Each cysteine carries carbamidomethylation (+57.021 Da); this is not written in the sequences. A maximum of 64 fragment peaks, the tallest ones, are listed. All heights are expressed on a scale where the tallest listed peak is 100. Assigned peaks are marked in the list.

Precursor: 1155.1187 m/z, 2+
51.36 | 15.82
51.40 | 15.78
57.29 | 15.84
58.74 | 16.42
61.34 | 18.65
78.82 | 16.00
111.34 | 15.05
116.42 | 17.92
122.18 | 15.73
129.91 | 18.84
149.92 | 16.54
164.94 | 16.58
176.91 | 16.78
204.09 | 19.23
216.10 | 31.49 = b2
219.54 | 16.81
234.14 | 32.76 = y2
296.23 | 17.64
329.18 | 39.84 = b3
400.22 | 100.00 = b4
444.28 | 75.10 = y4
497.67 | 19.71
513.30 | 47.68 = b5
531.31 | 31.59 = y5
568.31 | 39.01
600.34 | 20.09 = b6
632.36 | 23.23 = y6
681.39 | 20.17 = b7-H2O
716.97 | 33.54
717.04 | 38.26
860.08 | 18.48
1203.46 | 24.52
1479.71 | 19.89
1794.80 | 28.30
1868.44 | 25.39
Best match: TNLAISVLDSYLTQSATSPLSK
Conf.: 0.90
Modifications: none
Calculated monoisotopic mass: 2308.2162 Da
Matched intensity: 45%
Bonds covered: 9 of 21
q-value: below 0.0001
Organism: Cryptococcus neoformans
Observed mass: 2308.223 Da
Order not shown by the fragments: T1-N2, V7-A16, P19-L20, S21-K22

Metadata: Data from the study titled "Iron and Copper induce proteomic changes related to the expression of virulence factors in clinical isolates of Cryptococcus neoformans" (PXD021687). The origin of the sample is Cryptococcus neoformans VNI. Sample details: strain: clinical isolate 2807 (VNI); material: cytoplasmic protein extract of yeast cells; medium: minimal medium. Proteolysis: trypsin. Note that the instrument was Q Exactive HF.